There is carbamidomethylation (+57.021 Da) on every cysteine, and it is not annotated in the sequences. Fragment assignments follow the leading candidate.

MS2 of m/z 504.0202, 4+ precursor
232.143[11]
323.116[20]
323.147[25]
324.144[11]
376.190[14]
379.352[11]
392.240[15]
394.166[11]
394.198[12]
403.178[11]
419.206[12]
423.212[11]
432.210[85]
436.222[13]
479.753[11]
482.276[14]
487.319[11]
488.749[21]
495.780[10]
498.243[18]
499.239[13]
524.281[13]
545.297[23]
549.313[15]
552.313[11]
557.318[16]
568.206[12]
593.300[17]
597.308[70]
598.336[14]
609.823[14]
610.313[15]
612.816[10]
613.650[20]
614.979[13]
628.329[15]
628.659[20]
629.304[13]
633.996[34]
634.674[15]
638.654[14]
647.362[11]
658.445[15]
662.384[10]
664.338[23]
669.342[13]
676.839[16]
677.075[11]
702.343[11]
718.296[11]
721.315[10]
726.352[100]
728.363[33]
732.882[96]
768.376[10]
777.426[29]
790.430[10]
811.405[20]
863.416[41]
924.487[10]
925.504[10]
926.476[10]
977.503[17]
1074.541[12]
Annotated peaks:
* 232.14 = y2
* 498.24 = y4
* 597.31 = y5
* 726.35 = y6
* 863.42 = y7
* 432.21 = y7(2+)
* 488.75 = y8(2+)
* 545.30 = y9(2+)
* 732.88 = y12(2+)
* 610.31 = y15(3+)
* 634.00 = y16(3+)
* 436.22 = b4
* 549.31 = b5
* 777.43 = b7
* 924.49 = b8
* 613.65 = b16(3+)
* 423.21 = y7-H2O(2+)
* 479.75 = y8-H2O(2+)
* 609.82 = y10-H2O(2+)
* 419.21 = b4-NH3
* 323.15 = int(ANH)
Best match: IANHILDFILHEVEHGR (confidence 0.99)
Modified residues: none
Share of listed intensity explained: 53%
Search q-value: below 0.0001
Measured neutral mass: 2012.052 Da

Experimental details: The sample under study is from Adineta vaga. The sample: material: whole animal soluble protein extract. Enzyme: trypsin. The instrument used was timsTOF Pro.